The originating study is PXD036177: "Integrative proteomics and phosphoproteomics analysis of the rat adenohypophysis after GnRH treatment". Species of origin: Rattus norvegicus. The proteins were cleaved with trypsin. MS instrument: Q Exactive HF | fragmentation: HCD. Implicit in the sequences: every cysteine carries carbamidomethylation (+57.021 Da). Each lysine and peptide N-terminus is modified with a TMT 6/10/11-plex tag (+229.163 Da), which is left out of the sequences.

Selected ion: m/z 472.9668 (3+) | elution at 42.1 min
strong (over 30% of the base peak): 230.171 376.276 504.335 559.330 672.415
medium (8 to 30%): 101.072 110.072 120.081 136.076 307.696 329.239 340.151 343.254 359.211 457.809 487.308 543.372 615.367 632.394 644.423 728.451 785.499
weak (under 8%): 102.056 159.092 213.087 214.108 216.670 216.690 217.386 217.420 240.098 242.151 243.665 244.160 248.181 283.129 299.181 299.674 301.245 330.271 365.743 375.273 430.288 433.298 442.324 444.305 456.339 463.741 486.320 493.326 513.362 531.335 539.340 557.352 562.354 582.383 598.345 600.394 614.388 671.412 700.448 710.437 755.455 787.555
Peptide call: VTELLQQK
Match confidence: secure
PTMs: only the fixed ones
Chemical formula: C58[13C]8H115N13[15N]2O18
Monoisotopic mass: 1415.8754 Da
Explained intensity: 67%
Backbone bonds with an ion: 7 of 7
Protein match: CDK5 regulatory subunit-associated protein 3 (Cdk5rap3, Q9JLH7)
Residues: 431-438
Precursor neutral mass: 1415.879 Da
Order taken from the database: none
Peak assignments:
Q immonium: 101.072
E immonium: 102.056
tag ion: 230.171
int. LQ: 242.151
y2-17^2: 244.160
a1: 301.245
b1: 329.239
y1: 376.276
b2: 430.288
y2-17: 487.308
y2: 504.335
a3: 531.335
b3: 559.330
y3-18: 614.388
y3-17: 615.367
y3: 632.394
a4: 644.423
b4: 672.415
y4-17: 728.451
b5: 785.499